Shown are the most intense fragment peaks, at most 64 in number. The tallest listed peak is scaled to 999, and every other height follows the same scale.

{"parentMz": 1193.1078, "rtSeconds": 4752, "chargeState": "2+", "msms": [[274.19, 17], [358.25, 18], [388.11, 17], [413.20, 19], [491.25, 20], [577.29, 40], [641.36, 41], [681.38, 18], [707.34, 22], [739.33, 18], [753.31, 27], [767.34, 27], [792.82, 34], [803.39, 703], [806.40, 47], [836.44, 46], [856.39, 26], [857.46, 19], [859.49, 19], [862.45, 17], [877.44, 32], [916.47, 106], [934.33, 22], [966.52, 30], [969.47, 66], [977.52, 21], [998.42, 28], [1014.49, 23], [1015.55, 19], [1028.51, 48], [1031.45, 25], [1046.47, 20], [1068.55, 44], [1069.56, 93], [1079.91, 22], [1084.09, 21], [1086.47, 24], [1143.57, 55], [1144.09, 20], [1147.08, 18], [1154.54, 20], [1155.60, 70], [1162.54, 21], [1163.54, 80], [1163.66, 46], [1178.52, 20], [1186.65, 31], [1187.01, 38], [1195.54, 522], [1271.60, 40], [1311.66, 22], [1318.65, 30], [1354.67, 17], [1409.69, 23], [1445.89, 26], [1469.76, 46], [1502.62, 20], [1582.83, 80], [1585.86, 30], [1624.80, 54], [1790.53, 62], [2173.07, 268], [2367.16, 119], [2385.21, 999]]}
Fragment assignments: y2 at 274.19 | int(PVES) at 413.20 | y5 at 577.29 | y7 at 803.39 | b8-H2O at 836.44 | y8 at 916.47 | b9 at 969.47 | y9 at 1015.55 | b10 at 1068.55 | y21++ at 1143.57 | b11 at 1155.60 | b14 at 1469.76 | b15 at 1582.83 | y20 at 2173.07 | parent at 2385.21
Best hit: VLPVESTQDVSSQVIPESSEVR
Probability correct: 90%
Alternatives: none in contention
PTMs: none
Formula: C101H169N27O39
Calculated monoisotopic mass: 2384.2071 Da
Mass error: -2.5 ppm
Explained intensity: 56%
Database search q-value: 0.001
Protein: Beta/gamma crystallin domain-containing protein 1 (CRYBG1, Q9Y4K1)
Organism: Homo sapiens
Neutral mass: 2384.201 Da
Residues the ladder does not order: P3-D9, S12-Q13, P16-E17, S18-E20, V21-R22

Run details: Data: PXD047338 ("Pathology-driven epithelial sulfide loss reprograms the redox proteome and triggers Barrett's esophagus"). Source organism: Homo sapiens. Conditions of this sample: material: esophageal biopsy. For digestion, trypsin was used. Note that the instrument was timsTOF Pro 2.